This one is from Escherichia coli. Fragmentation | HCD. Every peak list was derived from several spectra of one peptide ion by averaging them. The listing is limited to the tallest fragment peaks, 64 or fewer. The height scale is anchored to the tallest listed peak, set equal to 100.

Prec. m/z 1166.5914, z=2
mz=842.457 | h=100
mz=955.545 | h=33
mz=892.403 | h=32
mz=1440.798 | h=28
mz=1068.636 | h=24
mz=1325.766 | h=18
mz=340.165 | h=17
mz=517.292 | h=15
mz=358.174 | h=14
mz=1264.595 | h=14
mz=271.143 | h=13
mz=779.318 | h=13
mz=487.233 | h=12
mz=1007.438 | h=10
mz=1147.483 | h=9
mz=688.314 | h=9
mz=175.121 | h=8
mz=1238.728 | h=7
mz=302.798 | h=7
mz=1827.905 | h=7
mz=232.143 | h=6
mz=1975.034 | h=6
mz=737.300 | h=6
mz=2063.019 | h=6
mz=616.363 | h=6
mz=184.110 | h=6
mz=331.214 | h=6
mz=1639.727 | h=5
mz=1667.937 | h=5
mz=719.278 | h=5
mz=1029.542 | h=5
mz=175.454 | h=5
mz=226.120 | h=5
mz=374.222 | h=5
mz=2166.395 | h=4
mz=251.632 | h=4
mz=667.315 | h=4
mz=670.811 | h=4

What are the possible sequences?
- [Carbamidomethyl]-VNSFC[Carbamidomethyl]NIDSAVLLPEVWVGR [99%]

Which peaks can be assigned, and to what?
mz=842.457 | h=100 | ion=y7
mz=955.545 | h=33 | ion=y8
mz=892.403 | h=32 | ion=b7
mz=1440.798 | h=28 | ion=y13
mz=1068.636 | h=24 | ion=y9
mz=1325.766 | h=18 | ion=y12
mz=340.165 | h=17 | ion=b3-H2O
mz=517.292 | h=15 | ion=y4
mz=358.174 | h=14 | ion=b3
mz=1264.595 | h=14 | ion=b11
mz=271.143 | h=13 | ion=b2
mz=779.318 | h=13 | ion=b6
mz=487.233 | h=12 | ion=b4-H2O
mz=1007.438 | h=10 | ion=b8
mz=1147.483 | h=9 | ion=b10-H2O
mz=688.314 | h=9 | ion=none
mz=175.121 | h=8 | ion=y1
mz=1238.728 | h=7 | ion=y11
mz=302.798 | h=7 | ion=none
mz=1827.905 | h=7 | ion=none
mz=232.143 | h=6 | ion=y2
mz=1975.034 | h=6 | ion=y17
mz=737.300 | h=6 | ion=none
mz=2063.019 | h=6 | ion=none
mz=616.363 | h=6 | ion=y5
mz=184.110 | h=6 | ion=none
mz=331.214 | h=6 | ion=y3
mz=1639.727 | h=5 | ion=none
mz=1667.937 | h=5 | ion=y15
mz=719.278 | h=5 | ion=none
mz=1029.542 | h=5 | ion=none
mz=175.454 | h=5 | ion=none
mz=226.120 | h=5 | ion=none
mz=374.222 | h=5 | ion=none
mz=2166.395 | h=4 | ion=none
mz=251.632 | h=4 | ion=none
mz=667.315 | h=4 | ion=none
mz=670.811 | h=4 | ion=none